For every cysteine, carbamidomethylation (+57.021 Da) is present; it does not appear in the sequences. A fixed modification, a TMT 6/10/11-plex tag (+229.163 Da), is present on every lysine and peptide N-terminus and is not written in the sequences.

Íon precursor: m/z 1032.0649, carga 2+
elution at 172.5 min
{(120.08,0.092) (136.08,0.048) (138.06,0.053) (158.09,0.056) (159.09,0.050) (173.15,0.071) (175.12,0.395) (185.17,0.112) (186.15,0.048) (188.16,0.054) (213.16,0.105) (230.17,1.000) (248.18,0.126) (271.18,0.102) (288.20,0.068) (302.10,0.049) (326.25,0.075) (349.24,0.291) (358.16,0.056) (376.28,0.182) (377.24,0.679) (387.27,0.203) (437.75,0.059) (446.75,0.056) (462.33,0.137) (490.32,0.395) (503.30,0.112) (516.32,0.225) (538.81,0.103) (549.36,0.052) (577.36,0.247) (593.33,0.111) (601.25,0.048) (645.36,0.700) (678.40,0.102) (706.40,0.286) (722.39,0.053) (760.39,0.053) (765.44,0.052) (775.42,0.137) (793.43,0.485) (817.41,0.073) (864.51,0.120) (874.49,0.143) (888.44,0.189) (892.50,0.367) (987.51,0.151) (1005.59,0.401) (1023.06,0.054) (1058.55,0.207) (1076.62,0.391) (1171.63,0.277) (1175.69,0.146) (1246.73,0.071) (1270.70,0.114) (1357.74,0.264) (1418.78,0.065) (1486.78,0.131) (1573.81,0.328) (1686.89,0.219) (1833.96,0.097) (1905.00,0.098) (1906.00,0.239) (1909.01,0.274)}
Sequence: FLSESVLAVAGDEEVIR [99%]
Modified residues: only the fixed ones
Molecular formula: C89[13C]4H152N21[15N]O30
Intensity explained: 83%
Backbone bonds with an ion: 16 of 16
Order not fixed by the main ion series: none
Peak annotations: imm F = 120.08; y1-NH3 = 158.09; y1 = 175.12; internal VL-CO = 185.17; internal VL = 213.16; cleaved tag = 230.17; y2-NH3 = 271.18; y2 = 288.20; internal GDE = 302.10; a1 = 349.24; internal EEV = 358.16; b1 = 377.24; y3 = 387.27; a2 = 462.33; b2 = 490.32; y4 = 516.32; a3 = 549.36; b3 = 577.36; y5 = 645.36; a4 = 678.40; b4 = 706.40; y6 = 760.39; a5 = 765.44; b5-H2O = 775.42; b5 = 793.43; y7 = 817.41; a6 = 864.51; b6-H2O = 874.49; y8 = 888.44; b6 = 892.50; y9 = 987.51; b7 = 1005.59; prec-H2O++ = 1023.06; y10 = 1058.55; b8 = 1076.62; y11 = 1171.63; b9 = 1175.69; b10 = 1246.73; y12 = 1270.70; y13 = 1357.74; b12 = 1418.78; y14 = 1486.78; y15 = 1573.81; y16 = 1686.89

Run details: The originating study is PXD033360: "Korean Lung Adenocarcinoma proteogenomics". The sample comes from Homo sapiens. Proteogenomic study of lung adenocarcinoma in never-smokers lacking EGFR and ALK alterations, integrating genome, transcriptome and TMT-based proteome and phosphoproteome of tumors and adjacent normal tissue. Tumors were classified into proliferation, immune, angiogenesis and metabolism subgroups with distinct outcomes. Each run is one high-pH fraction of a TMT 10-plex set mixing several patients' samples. Sample details: material: lung tissue; clinical group: never-smoker lung adenocarcinoma without EGFR or ALK alteration; extract: tryptic peptides, high-pH reversed-phase fraction, global proteome; fraction: 17. Cleaved with trypsin. Peptides were fragmented with HCD and the spectra were recorded on Q Exactive.